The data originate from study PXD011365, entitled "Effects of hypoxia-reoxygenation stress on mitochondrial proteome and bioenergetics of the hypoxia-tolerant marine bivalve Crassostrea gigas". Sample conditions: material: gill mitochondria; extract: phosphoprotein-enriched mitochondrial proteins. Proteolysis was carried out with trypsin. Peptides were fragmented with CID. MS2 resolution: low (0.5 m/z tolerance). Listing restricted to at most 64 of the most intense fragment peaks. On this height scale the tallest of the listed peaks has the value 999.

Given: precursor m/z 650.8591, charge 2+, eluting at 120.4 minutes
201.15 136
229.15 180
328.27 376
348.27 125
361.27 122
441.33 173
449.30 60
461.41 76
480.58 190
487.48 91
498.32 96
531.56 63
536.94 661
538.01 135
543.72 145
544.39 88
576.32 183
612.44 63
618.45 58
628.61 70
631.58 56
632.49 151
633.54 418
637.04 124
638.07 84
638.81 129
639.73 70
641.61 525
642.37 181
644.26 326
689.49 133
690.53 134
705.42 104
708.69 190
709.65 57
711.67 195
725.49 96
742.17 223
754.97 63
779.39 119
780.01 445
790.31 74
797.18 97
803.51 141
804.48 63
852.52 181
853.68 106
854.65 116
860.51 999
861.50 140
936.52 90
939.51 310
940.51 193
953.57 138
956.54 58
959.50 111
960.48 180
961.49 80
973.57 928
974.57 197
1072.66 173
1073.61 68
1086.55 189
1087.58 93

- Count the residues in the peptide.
  Residue count: 12.

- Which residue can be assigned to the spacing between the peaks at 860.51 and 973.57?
  Observed difference: 113.06. Matching residue: leucine or isoleucine (L/I). Residue mass: 113.08.

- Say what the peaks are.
  348.27 (y3) | 461.41 (y4) | 576.32 (y5) | 689.49 (y6) | 803.51 (y7) | 860.51 (y8) | 973.57 (y9) | 487.48 (y9²⁺) | 1072.66 (y10) | 536.94 (y10²⁺) | 229.15 (b2) | 328.27 (b3) | 441.33 (b4) | 498.32 (b5) | 612.44 (b6) | 725.49 (b7) | 953.57 (b9) | 956.54 (y9-NH3) | 936.52 (b9-NH3) | 201.15 (a2) | 641.61 (precursor-H2O²⁺) | 804.48 (y7 isotope) | 861.50 (y8 isotope) | 974.57 (y9 isotope) | 1073.61 (y10 isotope)

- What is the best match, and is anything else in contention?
  DLVLGNLDLSNK, probability 99%

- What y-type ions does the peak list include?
  y3, y4, y5, y6, y7, y8, y9 and y10.